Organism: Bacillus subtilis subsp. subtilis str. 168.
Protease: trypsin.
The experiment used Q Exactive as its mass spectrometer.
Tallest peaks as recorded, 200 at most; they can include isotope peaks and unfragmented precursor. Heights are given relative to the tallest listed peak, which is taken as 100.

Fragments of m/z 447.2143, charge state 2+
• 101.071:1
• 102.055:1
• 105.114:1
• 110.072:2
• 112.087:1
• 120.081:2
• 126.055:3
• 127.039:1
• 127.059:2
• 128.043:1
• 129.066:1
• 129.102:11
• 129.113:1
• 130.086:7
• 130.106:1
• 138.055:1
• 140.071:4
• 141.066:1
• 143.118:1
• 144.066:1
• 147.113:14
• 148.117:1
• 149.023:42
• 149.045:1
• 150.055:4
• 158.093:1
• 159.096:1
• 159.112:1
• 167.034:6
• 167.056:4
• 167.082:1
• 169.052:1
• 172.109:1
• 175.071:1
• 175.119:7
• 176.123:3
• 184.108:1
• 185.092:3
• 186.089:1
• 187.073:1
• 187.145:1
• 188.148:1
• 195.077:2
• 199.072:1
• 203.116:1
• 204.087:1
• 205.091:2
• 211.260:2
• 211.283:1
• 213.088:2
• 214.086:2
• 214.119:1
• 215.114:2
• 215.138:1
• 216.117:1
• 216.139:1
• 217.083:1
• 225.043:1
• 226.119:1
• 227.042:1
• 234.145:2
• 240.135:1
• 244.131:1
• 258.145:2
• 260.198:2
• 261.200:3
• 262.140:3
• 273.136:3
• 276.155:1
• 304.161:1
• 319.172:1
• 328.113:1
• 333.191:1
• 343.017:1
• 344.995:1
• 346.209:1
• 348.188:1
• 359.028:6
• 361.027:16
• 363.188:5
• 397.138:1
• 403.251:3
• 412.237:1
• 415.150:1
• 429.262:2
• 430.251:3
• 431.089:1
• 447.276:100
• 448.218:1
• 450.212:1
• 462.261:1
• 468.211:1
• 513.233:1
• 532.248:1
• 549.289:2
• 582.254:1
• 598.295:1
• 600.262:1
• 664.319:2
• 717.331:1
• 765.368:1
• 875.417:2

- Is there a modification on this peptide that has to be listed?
  None to report.

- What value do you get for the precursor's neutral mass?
  M = (m/z − 1.00728) × 2 = 892.414 Da.

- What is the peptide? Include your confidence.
  QTDSVSEK - 0.99

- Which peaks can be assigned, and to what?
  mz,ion
147.113,y1
129.102,y1-H2O
130.086,y1-NH3
363.188,y3
664.319,y6
258.145,y2-H2O
549.289,y5
213.088,b2-NH3
101.071,a1
276.155,y2
102.055,imm. E
462.261,y4
415.150,b4-NH3
148.117,y1+i
765.368,y7
328.113,b3-NH3
130.106,y1-H2O+i
513.233,b5-H2O
600.262,b6-H2O

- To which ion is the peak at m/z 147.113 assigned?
  m/z 147.113 = y1; the last residue (K), charge 1+.

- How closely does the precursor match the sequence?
  We calculate m/z 447.2142, so the error is +0.3 ppm.

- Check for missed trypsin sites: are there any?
  It has none.

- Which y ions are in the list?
  y1, y2, y3, y4, y5, y6 and y7.